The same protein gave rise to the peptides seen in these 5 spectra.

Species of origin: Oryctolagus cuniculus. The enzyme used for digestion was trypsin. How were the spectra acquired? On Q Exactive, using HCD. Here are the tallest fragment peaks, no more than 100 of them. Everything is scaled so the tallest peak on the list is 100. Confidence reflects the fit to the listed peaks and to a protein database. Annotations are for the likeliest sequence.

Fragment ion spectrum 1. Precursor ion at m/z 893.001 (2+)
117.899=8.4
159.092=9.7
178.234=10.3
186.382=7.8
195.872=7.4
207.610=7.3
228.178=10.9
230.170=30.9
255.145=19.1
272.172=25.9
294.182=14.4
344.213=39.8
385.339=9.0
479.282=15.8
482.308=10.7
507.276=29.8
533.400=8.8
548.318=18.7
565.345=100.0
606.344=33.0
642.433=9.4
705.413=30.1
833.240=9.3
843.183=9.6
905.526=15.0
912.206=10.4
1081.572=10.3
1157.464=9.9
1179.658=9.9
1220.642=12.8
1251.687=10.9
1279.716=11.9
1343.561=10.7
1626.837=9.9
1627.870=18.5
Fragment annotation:
- 159.092: immonium W
- 230.170: whole tag
- 255.145: y2-NH3
- 272.172: y2
- 294.182: internal PPV
- 344.213: b1
- 479.282: a2
- 507.276: b2
- 548.318: y5-NH3
- 565.345: y5
- 606.344: b3
- 705.413: b4
- 905.526: b6
- 1179.658: y10
- 1220.642: b8
Candidate peptides: {"[TMT6plex]-NYVVLSWEPPVPR": 0.99}

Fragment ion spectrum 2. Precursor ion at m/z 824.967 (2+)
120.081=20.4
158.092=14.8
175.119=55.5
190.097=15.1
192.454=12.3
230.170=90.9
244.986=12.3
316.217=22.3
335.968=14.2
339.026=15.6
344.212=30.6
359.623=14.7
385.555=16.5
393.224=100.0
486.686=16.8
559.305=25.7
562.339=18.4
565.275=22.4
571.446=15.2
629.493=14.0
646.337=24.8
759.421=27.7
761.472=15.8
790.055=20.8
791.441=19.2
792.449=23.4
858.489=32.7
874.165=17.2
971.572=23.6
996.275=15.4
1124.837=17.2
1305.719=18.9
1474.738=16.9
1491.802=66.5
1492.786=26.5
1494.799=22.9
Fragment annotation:
- 120.081: immonium F
- 158.092: y1-NH3
- 175.119: y1
- 230.170: whole tag
- 316.217: a1
- 344.212: b1
- 393.224: y3
- 559.305: b3
- 565.275: y5
- 646.337: b4
- 759.421: b5
- 791.441: y7
- 858.489: b6
- 971.572: b7
- 1305.719: y12
Candidate peptides: {"[TMT6plex]-NQSSLVLIGDAFR": 0.99}

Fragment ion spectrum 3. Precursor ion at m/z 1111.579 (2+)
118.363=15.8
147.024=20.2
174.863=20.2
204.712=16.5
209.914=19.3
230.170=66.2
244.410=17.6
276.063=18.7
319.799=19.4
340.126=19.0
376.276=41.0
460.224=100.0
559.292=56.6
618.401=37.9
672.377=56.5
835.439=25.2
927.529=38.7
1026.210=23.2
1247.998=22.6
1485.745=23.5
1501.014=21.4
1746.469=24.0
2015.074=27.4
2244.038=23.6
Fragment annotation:
- 230.170: whole tag
- 376.276: y1
- 460.224: b2
- 559.292: b3
- 618.401: y3
- 672.377: b4
- 835.439: b5
- 927.529: y6
Candidate peptides: {"[TMT6plex]-DDVLYETETPPDLEK[TMT6plex]": 0.99}

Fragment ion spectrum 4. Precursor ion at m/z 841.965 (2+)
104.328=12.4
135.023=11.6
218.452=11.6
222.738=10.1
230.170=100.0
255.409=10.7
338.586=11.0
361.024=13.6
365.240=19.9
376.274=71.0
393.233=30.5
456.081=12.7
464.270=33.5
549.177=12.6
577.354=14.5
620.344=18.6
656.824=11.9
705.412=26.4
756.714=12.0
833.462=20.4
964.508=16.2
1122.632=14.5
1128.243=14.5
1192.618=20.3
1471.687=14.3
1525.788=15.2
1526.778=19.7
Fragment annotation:
- 230.170: whole tag
- 365.240: a1
- 376.274: y1
- 393.233: b1
- 464.270: b2
- 577.354: b3
- 620.344: y3
- 705.412: b4
- 964.508: b6
- 1192.618: b8
Candidate peptides: {"[TMT6plex]-YALQQMVEDK[TMT6plex]": 0.99}

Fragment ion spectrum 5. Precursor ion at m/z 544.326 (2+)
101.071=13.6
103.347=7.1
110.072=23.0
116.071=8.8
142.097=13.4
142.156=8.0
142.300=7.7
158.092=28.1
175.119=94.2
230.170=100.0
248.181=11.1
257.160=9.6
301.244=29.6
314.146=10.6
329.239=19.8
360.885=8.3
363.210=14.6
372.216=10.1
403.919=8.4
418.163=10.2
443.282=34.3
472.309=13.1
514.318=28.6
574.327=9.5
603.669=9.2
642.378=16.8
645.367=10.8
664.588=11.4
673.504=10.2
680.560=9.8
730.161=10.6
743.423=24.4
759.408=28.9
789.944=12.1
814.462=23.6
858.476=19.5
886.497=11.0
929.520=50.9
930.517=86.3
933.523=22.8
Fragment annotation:
- 101.071: immonium Q
- 158.092: y1-NH3
- 175.119: y1
- 230.170: whole tag
- 257.160: y2-NH3
- 301.244: a1
- 314.146: internal NAQ
- 329.239: b1
- 443.282: b2
- 514.318: b3
- 574.327: y5
- 642.378: b4
- 645.367: y6
- 743.423: b5
- 759.408: y7
- 814.462: b6
Candidate peptides: {"[TMT6plex]-VNAQTAVR": 0.99}

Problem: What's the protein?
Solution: Myomesin 2 (MYOM2, G1T4T6).

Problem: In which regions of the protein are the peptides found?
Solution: YALQQMVEDK (134-143), NYVVLSWEPPVPR (475-487), VNAQTAVR (509-516), NQSSLVLIGDAFR (1049-1061), DDVLYETETPPDLEK (1116-1130).

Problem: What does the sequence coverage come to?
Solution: 59 out of 1415 residues (4%).